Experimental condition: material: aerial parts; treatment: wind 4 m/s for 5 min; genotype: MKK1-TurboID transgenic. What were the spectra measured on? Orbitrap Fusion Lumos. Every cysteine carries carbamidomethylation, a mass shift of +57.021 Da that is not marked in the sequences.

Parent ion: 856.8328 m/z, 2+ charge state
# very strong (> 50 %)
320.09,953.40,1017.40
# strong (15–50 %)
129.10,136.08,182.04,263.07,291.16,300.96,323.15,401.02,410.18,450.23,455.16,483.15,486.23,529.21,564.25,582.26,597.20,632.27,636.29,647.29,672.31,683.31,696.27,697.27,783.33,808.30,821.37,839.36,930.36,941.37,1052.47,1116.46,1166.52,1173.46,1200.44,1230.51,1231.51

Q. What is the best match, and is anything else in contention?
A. DM[+15.9949]GYNVSM[+15.9949]M[+15.9949]ADSTSR - high

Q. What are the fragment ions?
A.
1017.40: y_9
953.40: y_9-CH4SO
320.09: b_3
455.16: a_4
263.07: b_2
1166.52: y_11-CH4SO
450.23: y_4
1231.51: y_11 isotope
1116.46: y_10
1230.51: y_11
1052.47: y_10-CH4SO
632.27: b_6-CH4SO
597.20: b_5
696.27: b_6
636.29: y_6
136.08: imm(Y)
483.15: b_4

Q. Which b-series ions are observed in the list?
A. b2, b3, b4, b5 and b6.

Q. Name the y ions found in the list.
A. y4, y6, y9, y10 and y11.

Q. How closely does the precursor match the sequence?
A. Theory gives m/z 856.8317; the error is then +1.3 ppm.

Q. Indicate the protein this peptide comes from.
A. V-type proton ATPase catalytic subunit A (VHA-A, O23654), residues 342 to 356.